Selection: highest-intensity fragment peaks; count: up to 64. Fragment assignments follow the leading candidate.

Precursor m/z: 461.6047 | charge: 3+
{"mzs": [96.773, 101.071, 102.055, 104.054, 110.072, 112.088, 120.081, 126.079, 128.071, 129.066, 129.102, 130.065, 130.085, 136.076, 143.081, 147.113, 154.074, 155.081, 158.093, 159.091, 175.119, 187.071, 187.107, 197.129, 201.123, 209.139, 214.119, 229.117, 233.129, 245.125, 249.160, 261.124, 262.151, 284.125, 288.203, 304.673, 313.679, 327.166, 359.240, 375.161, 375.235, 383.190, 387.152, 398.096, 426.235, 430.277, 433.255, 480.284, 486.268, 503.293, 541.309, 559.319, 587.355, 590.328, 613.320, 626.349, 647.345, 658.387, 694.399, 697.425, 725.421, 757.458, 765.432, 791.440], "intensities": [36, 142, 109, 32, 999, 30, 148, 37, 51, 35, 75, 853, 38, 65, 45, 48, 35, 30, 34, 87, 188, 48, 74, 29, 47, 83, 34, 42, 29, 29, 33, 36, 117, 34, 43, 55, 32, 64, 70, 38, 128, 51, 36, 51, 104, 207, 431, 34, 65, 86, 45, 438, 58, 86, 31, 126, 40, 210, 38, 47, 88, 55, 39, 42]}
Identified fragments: {"175.119": "y1 +R", "288.203": "y2 +L", "359.240": "y3 +A", "430.277": "y4 +A", "559.319": "y5 +E", "658.387": "y6 +V", "757.458": "y7 +V", "626.349": "b5", "313.679": "b5^2+", "725.421": "b6 +V", "158.093": "y1-NH3", "541.309": "y5-H2O", "480.284": "b4-H2O", "304.673": "b5-H2O^2+", "697.425": "a6", "327.166": "int(PTQ)", "426.235": "int(PTQV)", "101.071": "Imm-Q", "102.055": "Imm-E", "112.088": "Imm-R-NH3"}
ID: K[Carboxymethyl]LPTQVVEAALR
Posterior probability: 70%
Not ruled out: none found
Measured neutral mass: 1381.792 Da

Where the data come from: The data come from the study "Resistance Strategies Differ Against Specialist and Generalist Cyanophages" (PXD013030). Sample conditions: organism: Synechococcus; treatment: cyanophage infection. Proteins were proteolysed with trypsin. Acquisition: HCD on Q Exactive.